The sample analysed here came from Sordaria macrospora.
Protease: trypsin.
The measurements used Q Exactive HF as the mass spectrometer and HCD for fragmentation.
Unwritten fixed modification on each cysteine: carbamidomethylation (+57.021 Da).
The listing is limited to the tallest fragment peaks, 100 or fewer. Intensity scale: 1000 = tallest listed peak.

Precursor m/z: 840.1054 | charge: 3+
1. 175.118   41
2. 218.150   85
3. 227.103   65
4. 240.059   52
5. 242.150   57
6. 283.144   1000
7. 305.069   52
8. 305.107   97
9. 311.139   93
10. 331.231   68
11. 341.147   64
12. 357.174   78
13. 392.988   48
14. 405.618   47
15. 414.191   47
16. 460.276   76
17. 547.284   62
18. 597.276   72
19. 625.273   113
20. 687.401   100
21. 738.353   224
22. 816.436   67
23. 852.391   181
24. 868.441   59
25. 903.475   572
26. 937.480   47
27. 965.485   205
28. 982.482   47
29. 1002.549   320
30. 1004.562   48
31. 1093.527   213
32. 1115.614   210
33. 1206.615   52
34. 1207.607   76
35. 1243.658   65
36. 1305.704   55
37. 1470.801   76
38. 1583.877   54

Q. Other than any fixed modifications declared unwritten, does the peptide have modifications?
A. Modifications to report: none.

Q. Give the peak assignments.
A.
  283.14 a(2)
  903.48 y(8)
  1002.55 y(9)
  738.35 PENFHL internal
  1115.61 y(10)
  625.27 PENFH internal
  687.40 y(6)
  311.14 b(2)
  218.15 y(2)
  357.17 ELN internal
  460.28 y(4)
  1470.80 y(13)
  331.23 y(3)
  816.44 y(7)
  227.10 PE internal
  341.15 PEN internal
  242.15 IQ internal
  1583.88 y(14)

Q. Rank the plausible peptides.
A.
#1 FYPENFHLNIQLVSELNELAK	0.99